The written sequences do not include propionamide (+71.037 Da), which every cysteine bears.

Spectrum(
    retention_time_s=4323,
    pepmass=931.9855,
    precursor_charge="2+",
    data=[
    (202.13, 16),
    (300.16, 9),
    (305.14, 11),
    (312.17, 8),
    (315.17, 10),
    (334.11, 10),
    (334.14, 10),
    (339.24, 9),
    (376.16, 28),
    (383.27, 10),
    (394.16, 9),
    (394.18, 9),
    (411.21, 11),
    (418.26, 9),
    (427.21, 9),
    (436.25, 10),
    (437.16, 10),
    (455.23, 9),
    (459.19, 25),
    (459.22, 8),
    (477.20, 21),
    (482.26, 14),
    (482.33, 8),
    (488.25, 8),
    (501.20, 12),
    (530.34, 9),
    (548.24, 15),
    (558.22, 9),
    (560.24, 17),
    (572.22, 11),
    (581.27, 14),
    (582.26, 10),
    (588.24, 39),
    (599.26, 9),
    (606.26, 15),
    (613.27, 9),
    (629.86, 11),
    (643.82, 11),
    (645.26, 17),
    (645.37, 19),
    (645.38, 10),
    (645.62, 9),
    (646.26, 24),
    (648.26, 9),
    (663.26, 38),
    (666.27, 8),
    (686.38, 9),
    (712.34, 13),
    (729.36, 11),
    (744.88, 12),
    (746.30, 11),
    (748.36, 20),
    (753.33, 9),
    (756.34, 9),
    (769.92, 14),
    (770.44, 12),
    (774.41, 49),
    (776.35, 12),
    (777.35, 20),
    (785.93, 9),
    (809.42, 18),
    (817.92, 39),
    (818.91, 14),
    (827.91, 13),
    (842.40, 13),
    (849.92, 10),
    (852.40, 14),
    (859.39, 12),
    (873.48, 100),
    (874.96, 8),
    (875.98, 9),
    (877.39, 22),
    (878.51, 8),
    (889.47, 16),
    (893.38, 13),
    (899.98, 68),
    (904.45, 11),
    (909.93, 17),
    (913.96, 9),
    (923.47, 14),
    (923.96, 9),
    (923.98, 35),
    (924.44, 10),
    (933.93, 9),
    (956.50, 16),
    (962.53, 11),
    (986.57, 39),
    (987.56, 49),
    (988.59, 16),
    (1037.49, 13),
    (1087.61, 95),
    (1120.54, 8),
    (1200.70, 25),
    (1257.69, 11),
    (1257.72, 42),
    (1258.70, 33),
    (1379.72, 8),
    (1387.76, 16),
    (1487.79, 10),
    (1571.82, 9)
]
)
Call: DIM[+15.9949]TEGITIVEDINKR
How sure: 0.99
Modifications: oxidation on M3
Formula: C78H135N21O29S
Monoisotopic mass: 1861.9455 Da
From protein: Syntaxin-binding protein 1 (STXBP1, P61764)
Location: 49-64
Neutral mass: 1861.956 Da
Cleavage: one end was not made by the enzyme
Peak labels: y4 at 530.34, y5 at 645.37, y6 at 774.41, y7 at 873.48, y8 at 986.57, y9 at 1087.61, y10 at 1200.70, y11 at 1257.72, y13 at 1487.79, y14 2+ at 817.92, b3 at 376.16, b4 at 477.20, b6 at 663.26, b7 at 776.35, b8 at 877.39, y14-NH3 2+ at 809.42, b4-H2O at 459.19, b5-H2O at 588.24, b6-H2O at 645.26, b8-H2O at 859.39, a7 at 748.36, parent-CH4SO 2+ at 899.98, parent-NH3 2+ at 923.47, internal EGI at 300.16

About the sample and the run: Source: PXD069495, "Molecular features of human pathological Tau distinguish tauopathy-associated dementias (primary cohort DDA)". Sample from Homo sapiens. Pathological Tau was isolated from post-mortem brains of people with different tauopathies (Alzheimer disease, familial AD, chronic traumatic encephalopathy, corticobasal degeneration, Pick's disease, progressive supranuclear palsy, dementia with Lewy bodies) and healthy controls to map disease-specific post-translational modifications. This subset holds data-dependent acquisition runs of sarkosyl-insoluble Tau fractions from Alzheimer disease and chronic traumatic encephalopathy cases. Experimental condition: material: cerebral cortex; clinical group: chronic traumatic encephalopathy; extract: sarkosyl-insoluble fraction. Protease used: trypsin. Note that the instrument was timsTOF Pro.